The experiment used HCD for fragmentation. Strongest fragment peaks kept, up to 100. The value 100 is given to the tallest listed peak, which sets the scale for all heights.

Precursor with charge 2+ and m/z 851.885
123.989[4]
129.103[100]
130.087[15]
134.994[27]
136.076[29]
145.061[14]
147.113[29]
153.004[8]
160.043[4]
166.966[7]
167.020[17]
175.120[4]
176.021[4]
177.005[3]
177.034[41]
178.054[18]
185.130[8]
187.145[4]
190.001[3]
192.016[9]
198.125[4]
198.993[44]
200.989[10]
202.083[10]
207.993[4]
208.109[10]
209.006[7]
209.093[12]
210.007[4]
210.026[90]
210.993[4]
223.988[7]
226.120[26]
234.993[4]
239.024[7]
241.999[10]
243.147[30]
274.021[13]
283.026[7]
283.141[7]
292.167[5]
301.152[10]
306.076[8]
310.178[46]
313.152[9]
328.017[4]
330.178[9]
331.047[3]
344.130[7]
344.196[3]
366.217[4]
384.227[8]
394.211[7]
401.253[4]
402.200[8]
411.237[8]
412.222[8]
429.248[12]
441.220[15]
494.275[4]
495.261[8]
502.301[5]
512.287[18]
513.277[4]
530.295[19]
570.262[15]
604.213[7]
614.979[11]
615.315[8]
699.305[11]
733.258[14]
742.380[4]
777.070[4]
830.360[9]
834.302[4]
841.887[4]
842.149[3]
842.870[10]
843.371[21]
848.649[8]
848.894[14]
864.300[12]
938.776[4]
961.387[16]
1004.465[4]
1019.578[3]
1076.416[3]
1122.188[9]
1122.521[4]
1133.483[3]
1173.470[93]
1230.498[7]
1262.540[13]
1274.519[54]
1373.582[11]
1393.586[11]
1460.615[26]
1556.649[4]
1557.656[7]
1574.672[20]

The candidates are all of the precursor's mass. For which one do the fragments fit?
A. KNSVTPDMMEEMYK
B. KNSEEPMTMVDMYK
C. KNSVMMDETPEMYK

A. Looking at matched b and y ions, we get 21 for A, 11 for B and 15 for C.

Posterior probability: 0.99
Peak labels: 147.113: y1, 310.178: y2, 441.220: y3, 570.262: y4, 699.305: y5, 961.387: y7, 1076.416: y8, 1173.470: y9, 1274.519: y10, 1373.582: y11, 1460.615: y12, 1574.672: y13, 243.147: b2, 330.178: b3, 429.248: b4, 530.295: b5, 742.380: b7, 1004.465: b9, 1262.540: b11, 1393.586: b12, 1556.649: b13, 129.103: y1-18, 130.087: y1-17, 292.167: y2-18, 226.120: b2-17, 313.152: b3-17, 411.237: b4-18, 412.222: b4-17, 512.287: b5-18, 401.253: a4, 502.301: a5, 842.870: parent-18(2+), 843.371: parent-17(2+), 202.083: NS internal, 283.141: NSV-18 internal, 301.152: NSV internal, 344.130: PDM internal, 402.200: NSVT internal, 604.213: PDMME internal, 733.258: PDMMEE internal, 136.076: imm(Y), 1557.656: b13 iso1